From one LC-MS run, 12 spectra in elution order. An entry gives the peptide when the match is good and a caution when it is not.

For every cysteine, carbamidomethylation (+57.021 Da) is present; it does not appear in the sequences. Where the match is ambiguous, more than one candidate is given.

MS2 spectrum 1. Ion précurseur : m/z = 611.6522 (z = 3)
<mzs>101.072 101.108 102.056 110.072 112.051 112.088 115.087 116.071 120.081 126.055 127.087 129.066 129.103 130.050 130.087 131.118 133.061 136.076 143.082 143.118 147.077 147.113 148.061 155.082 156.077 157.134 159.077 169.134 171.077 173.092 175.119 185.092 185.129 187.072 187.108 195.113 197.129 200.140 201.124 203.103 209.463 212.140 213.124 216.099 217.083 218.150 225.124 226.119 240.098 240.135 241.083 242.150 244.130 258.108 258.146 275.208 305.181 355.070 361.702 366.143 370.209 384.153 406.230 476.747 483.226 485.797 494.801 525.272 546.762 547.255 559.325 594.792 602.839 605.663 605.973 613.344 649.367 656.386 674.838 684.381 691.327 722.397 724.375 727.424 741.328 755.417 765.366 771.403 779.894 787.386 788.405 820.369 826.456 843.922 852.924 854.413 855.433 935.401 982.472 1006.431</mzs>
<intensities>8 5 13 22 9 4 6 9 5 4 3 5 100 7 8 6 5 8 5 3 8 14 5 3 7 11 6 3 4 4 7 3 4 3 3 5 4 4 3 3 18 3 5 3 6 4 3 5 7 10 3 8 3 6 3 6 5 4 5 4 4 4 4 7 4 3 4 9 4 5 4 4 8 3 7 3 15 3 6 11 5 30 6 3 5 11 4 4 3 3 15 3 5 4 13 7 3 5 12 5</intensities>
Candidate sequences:
#1 KEQVVARAADTEETSAK (almost certain)
Mods: none
Bonds covered: 9 of 16
From protein: Large ribosomal subunit protein uL22 (BOX15_Mlig017908g1, A0A267DDW6)
Peaks accounted for:
m/z 101.072: immonium Q
m/z 101.108: a1
m/z 102.056: immonium E
m/z 112.088: immonium R-NH3
m/z 129.103: y1-H2O
m/z 130.087: y1-NH3
m/z 147.113: y1
m/z 185.092: b3-NH3 2+
m/z 200.140: y2-H2O
m/z 201.124: y2-NH3
m/z 218.150: y2
m/z 240.135: b2-H2O
m/z 258.146: b2
m/z 305.181: y3
m/z 406.230: y4
m/z 605.973: precursor-NH3 3+
m/z 674.838: y13 2+
m/z 724.375: y14 2+
m/z 765.366: y7
m/z 779.894: y15-NH3 2+
m/z 788.405: y15 2+
m/z 843.922: b16 2+
m/z 852.924: y16 2+

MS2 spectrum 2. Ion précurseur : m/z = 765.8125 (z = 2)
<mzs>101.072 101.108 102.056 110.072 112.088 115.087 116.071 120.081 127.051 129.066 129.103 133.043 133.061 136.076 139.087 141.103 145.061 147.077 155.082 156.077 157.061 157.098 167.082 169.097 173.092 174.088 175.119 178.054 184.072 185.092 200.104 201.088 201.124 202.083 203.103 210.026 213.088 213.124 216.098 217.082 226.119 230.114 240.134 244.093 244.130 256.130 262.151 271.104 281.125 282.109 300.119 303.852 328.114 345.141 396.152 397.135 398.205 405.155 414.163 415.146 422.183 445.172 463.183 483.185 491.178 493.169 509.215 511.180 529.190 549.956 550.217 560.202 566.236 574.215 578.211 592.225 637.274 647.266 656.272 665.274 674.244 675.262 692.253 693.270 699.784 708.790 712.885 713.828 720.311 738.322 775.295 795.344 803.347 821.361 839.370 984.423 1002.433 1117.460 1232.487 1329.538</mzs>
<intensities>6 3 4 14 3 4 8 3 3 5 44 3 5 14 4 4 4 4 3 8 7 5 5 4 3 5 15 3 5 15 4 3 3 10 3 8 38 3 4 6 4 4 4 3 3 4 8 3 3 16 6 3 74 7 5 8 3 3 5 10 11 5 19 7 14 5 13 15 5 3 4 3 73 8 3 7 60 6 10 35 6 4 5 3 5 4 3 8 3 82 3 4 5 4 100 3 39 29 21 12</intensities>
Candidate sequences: unidentified

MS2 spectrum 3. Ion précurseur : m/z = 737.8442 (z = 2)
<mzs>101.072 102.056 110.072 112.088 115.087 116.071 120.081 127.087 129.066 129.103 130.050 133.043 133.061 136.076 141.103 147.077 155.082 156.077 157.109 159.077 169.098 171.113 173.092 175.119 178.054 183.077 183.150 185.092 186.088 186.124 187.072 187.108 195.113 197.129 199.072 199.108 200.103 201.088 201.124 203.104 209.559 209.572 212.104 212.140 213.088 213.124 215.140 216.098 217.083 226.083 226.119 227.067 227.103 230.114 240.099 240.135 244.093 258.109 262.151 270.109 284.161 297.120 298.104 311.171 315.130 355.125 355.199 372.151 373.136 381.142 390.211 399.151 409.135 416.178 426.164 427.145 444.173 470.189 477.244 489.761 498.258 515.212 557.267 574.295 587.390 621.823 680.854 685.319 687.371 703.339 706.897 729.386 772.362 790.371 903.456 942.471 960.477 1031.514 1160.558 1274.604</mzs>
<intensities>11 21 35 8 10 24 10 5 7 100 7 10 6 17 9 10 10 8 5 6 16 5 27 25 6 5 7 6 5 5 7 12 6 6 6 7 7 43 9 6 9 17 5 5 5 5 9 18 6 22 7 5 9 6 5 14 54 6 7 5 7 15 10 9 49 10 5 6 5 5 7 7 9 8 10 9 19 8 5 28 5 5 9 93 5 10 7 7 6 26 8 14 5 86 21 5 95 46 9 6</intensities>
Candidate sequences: no peptide assigned

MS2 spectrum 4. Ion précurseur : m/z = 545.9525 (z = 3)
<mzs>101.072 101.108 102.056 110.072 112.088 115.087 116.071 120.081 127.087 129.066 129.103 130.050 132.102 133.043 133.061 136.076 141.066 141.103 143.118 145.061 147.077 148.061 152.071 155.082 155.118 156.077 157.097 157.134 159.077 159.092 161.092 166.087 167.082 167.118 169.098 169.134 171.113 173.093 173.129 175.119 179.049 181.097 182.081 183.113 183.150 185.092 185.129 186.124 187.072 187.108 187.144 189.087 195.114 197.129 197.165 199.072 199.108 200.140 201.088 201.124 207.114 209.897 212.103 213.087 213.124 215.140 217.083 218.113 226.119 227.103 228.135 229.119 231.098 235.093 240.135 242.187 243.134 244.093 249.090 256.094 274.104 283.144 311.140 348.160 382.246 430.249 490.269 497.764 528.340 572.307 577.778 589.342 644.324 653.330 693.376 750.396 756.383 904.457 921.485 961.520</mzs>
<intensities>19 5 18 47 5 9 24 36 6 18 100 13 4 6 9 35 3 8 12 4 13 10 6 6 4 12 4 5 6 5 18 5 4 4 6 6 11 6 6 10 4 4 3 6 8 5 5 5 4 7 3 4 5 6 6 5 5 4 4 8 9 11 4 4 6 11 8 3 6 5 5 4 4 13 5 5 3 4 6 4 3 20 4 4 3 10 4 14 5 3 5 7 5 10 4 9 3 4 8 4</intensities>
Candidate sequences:
#1 KITM[Oxidation]VSNGGKGSELGAA (highly likely)
Mods: oxidation on M4
Bonds covered: 7 of 16
Peaks accounted for:
m/z 101.108: a1
m/z 102.056: immonium E
m/z 161.092: y2
m/z 218.113: y3
m/z 242.187: b2
m/z 490.269: b4
m/z 572.307: b5-NH3
m/z 589.342: b5
m/z 644.324: b13-H2O 2+
m/z 653.330: b13 2+
m/z 904.457: b9

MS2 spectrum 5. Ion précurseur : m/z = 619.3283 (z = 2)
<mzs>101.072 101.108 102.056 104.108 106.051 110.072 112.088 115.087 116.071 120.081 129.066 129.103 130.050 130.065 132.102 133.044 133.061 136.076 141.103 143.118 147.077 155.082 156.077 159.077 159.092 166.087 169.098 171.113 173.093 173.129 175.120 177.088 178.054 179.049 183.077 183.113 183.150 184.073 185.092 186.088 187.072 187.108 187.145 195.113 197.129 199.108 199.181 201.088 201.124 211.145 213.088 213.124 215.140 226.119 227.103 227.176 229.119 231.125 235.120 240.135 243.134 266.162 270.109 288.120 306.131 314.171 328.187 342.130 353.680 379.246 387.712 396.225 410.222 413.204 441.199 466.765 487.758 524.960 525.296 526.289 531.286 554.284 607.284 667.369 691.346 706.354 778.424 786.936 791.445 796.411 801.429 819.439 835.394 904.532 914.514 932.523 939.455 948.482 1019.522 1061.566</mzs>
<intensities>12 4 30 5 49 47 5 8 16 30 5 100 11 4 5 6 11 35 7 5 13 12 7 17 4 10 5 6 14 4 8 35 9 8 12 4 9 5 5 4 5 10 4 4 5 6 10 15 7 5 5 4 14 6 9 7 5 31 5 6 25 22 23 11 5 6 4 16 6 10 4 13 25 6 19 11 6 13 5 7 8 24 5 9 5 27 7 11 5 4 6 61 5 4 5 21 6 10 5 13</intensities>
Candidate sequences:
#1 KHPEDVLIEAS (almost certain)
Mods: none
Bonds covered: 7 of 10
Peaks accounted for:
m/z 101.108: a1
m/z 102.056: immonium E
m/z 106.051: y1
m/z 110.072: immonium H
m/z 159.077: y2-H2O
m/z 177.088: y2
m/z 266.162: b2
m/z 288.120: y3-H2O
m/z 306.131: y3
m/z 314.171: internal IEA
m/z 328.187: internal DVL
m/z 342.130: internal PED
m/z 353.680: b6 2+
m/z 410.222: b7 2+
m/z 441.199: internal PEDV
m/z 466.765: b8 2+
m/z 531.286: b9 2+
m/z 554.284: internal PEDVL
m/z 607.284: b5
m/z 667.369: internal PEDVLI
m/z 706.354: b6
m/z 791.445: a7
m/z 801.429: b7-H2O
m/z 819.439: b7
m/z 904.532: a8
m/z 914.514: b8-H2O
m/z 932.523: b8
m/z 1061.566: b9

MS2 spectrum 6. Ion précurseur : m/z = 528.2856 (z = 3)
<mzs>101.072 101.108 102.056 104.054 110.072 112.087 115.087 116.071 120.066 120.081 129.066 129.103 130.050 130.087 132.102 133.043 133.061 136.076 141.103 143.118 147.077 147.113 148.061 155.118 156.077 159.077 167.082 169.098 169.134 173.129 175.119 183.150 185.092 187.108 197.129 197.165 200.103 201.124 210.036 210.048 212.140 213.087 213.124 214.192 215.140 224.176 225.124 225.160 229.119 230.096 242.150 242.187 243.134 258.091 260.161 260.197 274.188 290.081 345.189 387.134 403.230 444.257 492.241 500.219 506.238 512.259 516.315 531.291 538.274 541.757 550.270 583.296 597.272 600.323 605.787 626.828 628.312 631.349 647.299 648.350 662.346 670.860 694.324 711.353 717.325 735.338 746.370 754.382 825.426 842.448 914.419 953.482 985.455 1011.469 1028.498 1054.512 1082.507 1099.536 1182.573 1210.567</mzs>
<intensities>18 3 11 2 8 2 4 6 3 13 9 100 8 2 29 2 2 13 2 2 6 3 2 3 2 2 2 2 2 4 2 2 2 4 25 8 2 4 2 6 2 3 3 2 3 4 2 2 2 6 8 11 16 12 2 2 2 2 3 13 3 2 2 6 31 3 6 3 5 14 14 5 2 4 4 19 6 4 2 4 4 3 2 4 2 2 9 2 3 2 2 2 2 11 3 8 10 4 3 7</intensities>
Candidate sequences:
#1 KIPCELPRGSNAQI (highly likely)
Mods: only the fixed ones
Bonds covered: 6 of 13
From protein: Uncharacterized protein (BOX15_Mlig027630g1, A0A267F7J0)
Peaks accounted for:
m/z 101.072: immonium Q
m/z 101.108: a1
m/z 102.056: immonium E
m/z 112.087: immonium R-NH3
m/z 132.102: y1
m/z 133.043: immonium C(cam)
m/z 214.192: a2
m/z 224.176: b2-H2O
m/z 225.160: b2-NH3
m/z 242.150: y2-H2O
m/z 242.187: b2
m/z 243.134: y2-NH3
m/z 260.161: y2
m/z 600.323: a5
m/z 626.828: b11 2+
m/z 628.312: b5
m/z 662.346: b12 2+
m/z 825.426: y8-NH3
m/z 842.448: y8

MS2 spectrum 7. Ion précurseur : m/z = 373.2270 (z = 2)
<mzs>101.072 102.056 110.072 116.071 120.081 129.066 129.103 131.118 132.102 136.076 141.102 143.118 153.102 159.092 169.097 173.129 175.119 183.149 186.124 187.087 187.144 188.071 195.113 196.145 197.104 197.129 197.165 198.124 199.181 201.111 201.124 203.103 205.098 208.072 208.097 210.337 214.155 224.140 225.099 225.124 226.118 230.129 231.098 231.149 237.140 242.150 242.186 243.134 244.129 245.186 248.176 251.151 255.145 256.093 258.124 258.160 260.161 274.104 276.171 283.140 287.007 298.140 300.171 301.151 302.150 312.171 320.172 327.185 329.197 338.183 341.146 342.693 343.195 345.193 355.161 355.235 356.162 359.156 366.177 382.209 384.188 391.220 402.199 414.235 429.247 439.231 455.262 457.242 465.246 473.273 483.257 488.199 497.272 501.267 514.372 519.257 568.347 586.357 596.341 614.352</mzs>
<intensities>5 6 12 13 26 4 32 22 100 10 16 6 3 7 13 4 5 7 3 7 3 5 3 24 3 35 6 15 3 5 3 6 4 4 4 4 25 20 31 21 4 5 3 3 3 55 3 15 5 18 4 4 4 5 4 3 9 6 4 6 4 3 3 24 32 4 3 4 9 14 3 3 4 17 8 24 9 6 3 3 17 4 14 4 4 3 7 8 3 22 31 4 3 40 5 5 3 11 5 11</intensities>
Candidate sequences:
#1 KGDTVLL (highly likely)
Mods: none
Bonds covered: 5 of 6
Peaks accounted for:
m/z 132.102: y1
m/z 169.097: b2-NH3
m/z 186.124: b2
m/z 245.186: y2
m/z 256.093: internal GDT-H2O
m/z 274.104: internal GDT
m/z 283.140: b3-H2O
m/z 301.151: b3
m/z 384.188: b4-H2O
m/z 402.199: b4
m/z 473.273: a5
m/z 483.257: b5-H2O
m/z 501.267: b5
m/z 586.357: a6
m/z 596.341: b6-H2O
m/z 614.352: b6

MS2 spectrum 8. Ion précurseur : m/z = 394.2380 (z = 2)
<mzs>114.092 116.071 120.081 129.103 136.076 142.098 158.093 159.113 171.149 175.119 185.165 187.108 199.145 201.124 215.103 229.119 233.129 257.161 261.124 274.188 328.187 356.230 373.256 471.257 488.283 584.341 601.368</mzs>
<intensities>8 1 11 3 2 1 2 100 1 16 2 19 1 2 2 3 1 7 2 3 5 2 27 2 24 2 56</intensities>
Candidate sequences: no peptide assigned

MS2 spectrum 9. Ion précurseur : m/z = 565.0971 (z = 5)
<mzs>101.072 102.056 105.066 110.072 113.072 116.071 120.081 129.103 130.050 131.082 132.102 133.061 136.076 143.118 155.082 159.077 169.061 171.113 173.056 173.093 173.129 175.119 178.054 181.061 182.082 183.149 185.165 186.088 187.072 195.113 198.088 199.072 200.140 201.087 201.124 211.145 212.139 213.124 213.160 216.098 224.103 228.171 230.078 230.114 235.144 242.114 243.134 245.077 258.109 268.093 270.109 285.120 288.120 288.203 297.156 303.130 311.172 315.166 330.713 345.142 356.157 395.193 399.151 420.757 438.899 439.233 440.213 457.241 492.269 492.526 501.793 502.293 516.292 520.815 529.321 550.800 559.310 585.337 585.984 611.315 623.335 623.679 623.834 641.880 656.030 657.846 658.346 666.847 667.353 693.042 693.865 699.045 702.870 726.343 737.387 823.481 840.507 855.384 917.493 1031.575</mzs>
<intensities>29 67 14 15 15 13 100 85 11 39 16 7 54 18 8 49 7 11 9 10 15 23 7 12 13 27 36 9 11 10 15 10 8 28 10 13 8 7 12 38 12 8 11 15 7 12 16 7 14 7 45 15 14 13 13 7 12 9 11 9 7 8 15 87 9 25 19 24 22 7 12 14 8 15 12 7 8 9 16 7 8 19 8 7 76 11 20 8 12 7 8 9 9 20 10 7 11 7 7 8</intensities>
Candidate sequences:
#1 KKTERFPETESENTLQLDELLTVT (about even)
Peaks accounted for:
m/z 101.072: immonium Q
m/z 102.056: y1-H2O
m/z 120.081: immonium F
m/z 129.103: b2 2+
m/z 171.113: b3-NH3 2+
m/z 201.124: y2-H2O
m/z 235.144: b4-H2O 2+
m/z 550.800: b9-NH3 2+
m/z 559.310: b9 2+
m/z 623.834: b10 2+
m/z 658.346: b11-H2O 2+
m/z 667.353: b11 2+
m/z 1031.575: y9

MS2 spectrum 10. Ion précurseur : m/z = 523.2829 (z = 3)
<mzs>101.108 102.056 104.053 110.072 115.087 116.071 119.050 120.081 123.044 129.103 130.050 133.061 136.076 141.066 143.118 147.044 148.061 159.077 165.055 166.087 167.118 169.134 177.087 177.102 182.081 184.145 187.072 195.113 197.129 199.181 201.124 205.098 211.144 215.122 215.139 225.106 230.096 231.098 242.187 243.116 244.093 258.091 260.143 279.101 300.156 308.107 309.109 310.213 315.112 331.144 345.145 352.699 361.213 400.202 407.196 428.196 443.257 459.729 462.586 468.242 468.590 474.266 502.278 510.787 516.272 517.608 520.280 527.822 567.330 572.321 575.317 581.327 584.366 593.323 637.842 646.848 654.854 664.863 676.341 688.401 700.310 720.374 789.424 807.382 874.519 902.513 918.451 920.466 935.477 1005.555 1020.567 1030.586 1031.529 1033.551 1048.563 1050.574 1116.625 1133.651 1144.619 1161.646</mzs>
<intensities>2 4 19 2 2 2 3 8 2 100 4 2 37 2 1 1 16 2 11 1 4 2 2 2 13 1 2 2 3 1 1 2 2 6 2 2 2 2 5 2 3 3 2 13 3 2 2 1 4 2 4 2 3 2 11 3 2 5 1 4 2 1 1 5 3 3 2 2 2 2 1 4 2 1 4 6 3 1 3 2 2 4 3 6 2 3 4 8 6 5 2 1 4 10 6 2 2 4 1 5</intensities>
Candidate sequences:
#1 KMYRGIGELIKME (almost certain)
Mods: none
Bonds covered: 7 of 12
Peaks accounted for:
m/z 101.108: a1
m/z 102.056: immonium E
m/z 104.053: immonium M
m/z 130.050: y1-H2O
m/z 136.076: immonium Y
m/z 148.061: y1
m/z 243.116: b2-NH3
m/z 260.143: b2
m/z 279.101: y2
m/z 300.156: internal IGE
m/z 407.196: y3
m/z 459.729: b8-NH3 2+
m/z 468.242: b8 2+
m/z 516.272: b9-NH3 2+
m/z 517.608: precursor-NH3 3+
m/z 520.280: y4
m/z 572.321: b10-H2O 2+
m/z 581.327: b10 2+
m/z 654.854: y11 2+
m/z 720.374: y12 2+
m/z 918.451: b8-NH3
m/z 935.477: b8
m/z 1020.567: a9
m/z 1031.529: b9-NH3
m/z 1048.563: b9
m/z 1133.651: a10
m/z 1144.619: b10-NH3
m/z 1161.646: b10

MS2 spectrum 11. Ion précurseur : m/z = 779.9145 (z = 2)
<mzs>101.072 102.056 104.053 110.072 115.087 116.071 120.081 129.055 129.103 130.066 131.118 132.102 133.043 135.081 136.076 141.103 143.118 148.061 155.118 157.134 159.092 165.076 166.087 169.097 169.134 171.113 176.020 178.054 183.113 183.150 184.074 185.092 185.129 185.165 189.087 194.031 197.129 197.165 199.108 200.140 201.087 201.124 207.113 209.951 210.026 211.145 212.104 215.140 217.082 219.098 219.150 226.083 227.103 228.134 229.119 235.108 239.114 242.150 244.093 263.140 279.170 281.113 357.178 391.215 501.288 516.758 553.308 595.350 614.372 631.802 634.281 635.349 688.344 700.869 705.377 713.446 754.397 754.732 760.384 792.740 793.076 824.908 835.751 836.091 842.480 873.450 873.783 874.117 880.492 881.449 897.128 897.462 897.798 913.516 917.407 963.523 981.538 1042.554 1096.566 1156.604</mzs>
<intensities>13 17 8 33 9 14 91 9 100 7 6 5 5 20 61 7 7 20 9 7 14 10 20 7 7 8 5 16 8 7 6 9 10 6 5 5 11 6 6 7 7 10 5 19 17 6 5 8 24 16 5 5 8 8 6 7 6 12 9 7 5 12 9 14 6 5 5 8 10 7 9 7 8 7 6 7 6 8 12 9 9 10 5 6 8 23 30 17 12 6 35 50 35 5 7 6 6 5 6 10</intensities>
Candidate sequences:
#1 KCVLIVEAENLAAE (highly likely)
Mods: only the fixed ones
Bonds covered: 10 of 13
Peaks accounted for:
m/z 102.056: immonium E
m/z 133.043: immonium C(cam)
m/z 148.061: y1
m/z 201.087: y2-H2O
m/z 219.098: y2
m/z 501.288: b4
m/z 614.372: b5
m/z 635.349: b11 2+
m/z 713.446: b6
m/z 842.480: b7
m/z 913.516: b8
m/z 1042.554: b9
m/z 1156.604: b10

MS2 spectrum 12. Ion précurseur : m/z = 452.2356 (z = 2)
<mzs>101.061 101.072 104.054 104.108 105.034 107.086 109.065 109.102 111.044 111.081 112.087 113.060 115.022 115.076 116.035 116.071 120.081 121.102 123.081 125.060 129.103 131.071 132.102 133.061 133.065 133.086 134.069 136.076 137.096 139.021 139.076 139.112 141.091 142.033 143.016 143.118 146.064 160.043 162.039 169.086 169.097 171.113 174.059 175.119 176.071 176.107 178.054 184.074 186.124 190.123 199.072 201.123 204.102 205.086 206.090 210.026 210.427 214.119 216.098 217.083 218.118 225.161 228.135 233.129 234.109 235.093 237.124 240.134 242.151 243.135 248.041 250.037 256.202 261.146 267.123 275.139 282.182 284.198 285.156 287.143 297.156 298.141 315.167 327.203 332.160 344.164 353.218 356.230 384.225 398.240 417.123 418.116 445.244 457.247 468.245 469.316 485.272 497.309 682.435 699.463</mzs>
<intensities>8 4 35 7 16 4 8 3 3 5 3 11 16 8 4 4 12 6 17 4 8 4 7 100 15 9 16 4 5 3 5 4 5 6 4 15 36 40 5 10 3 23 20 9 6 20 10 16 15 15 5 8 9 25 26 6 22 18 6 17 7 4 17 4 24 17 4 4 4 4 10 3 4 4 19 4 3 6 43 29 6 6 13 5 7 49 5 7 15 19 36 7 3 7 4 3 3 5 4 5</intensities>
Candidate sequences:
#1 [Acetyl]-MLGINVTN (highly likely)
Mods: acetylation on the N-terminus
Bonds covered: 6 of 7
Peaks accounted for:
m/z 104.054: immonium M
m/z 116.035: y1-NH3
m/z 133.061: y1
m/z 146.064: a1
m/z 174.059: b1
m/z 216.098: y2-H2O
m/z 217.083: y2-NH3
m/z 234.109: y2
m/z 284.198: internal LGI
m/z 285.156: internal GIN
m/z 287.143: b2
m/z 315.167: y3-H2O
m/z 327.203: internal INV
m/z 344.164: b3
m/z 384.225: internal GINV
m/z 398.240: internal LGIN
m/z 457.247: b4

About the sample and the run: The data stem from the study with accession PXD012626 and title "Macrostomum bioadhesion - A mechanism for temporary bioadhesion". The specimen is from Macrostomum lignano. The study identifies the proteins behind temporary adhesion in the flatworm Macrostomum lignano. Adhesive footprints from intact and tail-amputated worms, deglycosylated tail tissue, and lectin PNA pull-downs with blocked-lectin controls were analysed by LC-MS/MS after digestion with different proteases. The sample: strain: DV1; material: tail tissue; extract: deglycosylated. The sample was digested using Lys-N. Acquisition: HCD on Q Exactive.